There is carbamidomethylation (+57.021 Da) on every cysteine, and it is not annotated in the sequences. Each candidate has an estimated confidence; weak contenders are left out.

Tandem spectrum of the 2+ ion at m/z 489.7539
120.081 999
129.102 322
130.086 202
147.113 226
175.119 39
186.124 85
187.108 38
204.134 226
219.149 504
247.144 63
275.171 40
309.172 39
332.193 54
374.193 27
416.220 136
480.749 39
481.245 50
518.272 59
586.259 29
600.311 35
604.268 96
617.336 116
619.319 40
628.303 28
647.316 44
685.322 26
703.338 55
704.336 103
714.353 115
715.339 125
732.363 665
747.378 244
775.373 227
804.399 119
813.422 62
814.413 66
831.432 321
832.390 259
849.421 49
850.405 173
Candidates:
1. FVDREGAGK: confident, 99%
Cleavages seen: 8 of 8 | From protein: Glyceraldehyde-3-phosphate dehydrogenase (gap, A0A857DIQ6) | Organism: Dehalobacter restrictus | Observed mass: 977.493 Da | Order not fixed by the main ion series: none
Peaks accounted for:
mz,ion
120.081,imm(F)
732.363,y7
219.149,a2
129.102,y1-H2O
831.432,y8
832.390,b8
747.378,a7
775.373,b7
147.113,y1
204.134,y2
130.086,y1-NH3
416.220,y8++
715.339,y7-NH3
804.399,a8
617.336,y6
714.353,y7-H2O
704.336,b6
186.124,y2-H2O
814.413,y8-NH3
247.144,b2
813.422,y8-H2O
518.272,b4
332.193,y4
481.245,p-NH3++
647.316,b5
619.319,a5
275.171,y3
480.749,p-H2O++
309.172,y6++
187.108,y2-NH3
600.311,y6-NH3

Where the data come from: Species sampled: Dehalobacter restrictus. Proteins were digested with trypsin. Peptides were fragmented with HCD and the spectra were recorded on Orbitrap Exploris 480.